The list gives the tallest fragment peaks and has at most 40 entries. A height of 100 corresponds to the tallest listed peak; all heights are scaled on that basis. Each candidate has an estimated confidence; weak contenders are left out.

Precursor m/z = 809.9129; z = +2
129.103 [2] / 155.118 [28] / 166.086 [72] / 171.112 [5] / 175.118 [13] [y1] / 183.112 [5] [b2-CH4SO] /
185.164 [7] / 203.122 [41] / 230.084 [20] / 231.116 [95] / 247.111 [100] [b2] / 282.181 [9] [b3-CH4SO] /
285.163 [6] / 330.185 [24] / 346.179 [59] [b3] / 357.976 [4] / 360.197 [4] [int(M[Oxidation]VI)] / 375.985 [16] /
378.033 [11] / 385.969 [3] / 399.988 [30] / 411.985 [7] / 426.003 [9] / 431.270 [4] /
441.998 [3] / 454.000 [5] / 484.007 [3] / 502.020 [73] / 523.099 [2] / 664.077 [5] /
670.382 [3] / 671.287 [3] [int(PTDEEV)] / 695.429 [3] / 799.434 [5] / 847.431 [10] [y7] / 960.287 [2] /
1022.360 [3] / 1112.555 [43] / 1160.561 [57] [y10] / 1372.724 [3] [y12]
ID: VM[Oxidation]VIPTDEEVMIAR - good, 90%
Modified residues: oxidation on M2 | Error: +0.4 ppm | Explained intensity: 33% | Backbone bonds with an ion: 5 of 13 | Protein: Acetate kinase (ackA, A0A0B6ANN3) | Position in protein: 375-388 | Precursor neutral mass: 1617.811 Da

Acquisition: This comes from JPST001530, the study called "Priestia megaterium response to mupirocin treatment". Sample source (organism): Priestia megaterium NBRC 15308 = ATCC 14581. Conditions of this sample: strain: NBRC 15308 (ATCC 14581). Proteolytic enzyme: trypsin. MS/MS acquired on Q Exactive.